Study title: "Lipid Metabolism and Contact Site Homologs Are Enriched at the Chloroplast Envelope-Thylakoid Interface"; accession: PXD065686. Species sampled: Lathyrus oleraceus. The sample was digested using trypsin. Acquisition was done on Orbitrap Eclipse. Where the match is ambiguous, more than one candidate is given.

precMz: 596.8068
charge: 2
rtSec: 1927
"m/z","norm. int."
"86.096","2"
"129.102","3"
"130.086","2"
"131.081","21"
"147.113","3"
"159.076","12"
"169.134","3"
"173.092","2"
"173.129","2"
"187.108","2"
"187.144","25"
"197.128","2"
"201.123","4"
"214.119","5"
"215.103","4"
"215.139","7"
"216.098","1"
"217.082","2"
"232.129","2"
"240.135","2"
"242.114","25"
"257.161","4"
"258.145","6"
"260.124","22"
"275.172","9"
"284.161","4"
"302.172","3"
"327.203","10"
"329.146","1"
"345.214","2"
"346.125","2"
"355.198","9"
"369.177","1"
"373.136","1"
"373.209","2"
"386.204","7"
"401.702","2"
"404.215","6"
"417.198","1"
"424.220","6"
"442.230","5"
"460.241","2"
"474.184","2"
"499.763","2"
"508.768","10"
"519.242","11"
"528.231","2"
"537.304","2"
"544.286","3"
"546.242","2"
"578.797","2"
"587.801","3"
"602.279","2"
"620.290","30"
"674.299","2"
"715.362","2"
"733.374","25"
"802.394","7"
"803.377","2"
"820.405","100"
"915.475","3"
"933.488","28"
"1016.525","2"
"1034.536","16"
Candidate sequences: {"SATLSLTDEQK": 0.99}
Chemical formula: C49H85N13O21 | Share of listed intensity explained: 91% | Protein match: Outer envelope protein 80 (KIW84_057916, A0A9D4X4X6) | Taxon: Pisum sativum | Observed mass: 1191.599 Da | Cleavage: one end was not made by the enzyme
Ion assignments: immonium L/I 86.096, y1-H2O 129.102, y1-NH3 130.086, a2 131.081, y1 147.113, b2 159.076, AT internal 173.092, LS-CO internal 173.129, TL-CO internal 187.144, TL-H2O internal 197.128, LS internal 201.123, TL internal 215.139, TD internal 217.082, a3 232.129, b3-H2O 242.114, y2-H2O 257.161, y2-NH3 258.145, b3 260.124, y2 275.172, TLS-H2O internal 284.161, TLS internal 302.172, a4 345.214, TDE internal 346.125, b4-H2O 355.198, DEQ internal 373.136, b4 373.209, y3-H2O 386.204, y7-H2O^2+ 401.702, y3 404.215, SLTD internal 417.198, b5-H2O 442.230, b5 460.241, TDEQ internal 474.184, y9-H2O^2+ 508.768, y4 519.242, y10-H2O^2+ 544.286, parent-H2O^2+ 587.801, y5-H2O 602.279, y5 620.290, y6-H2O 715.362, y6 733.374, y7-H2O 802.394, y7-NH3 803.377, y7 820.405, y8-H2O 915.475, y8 933.488, y9-H2O 1016.525, y9 1034.536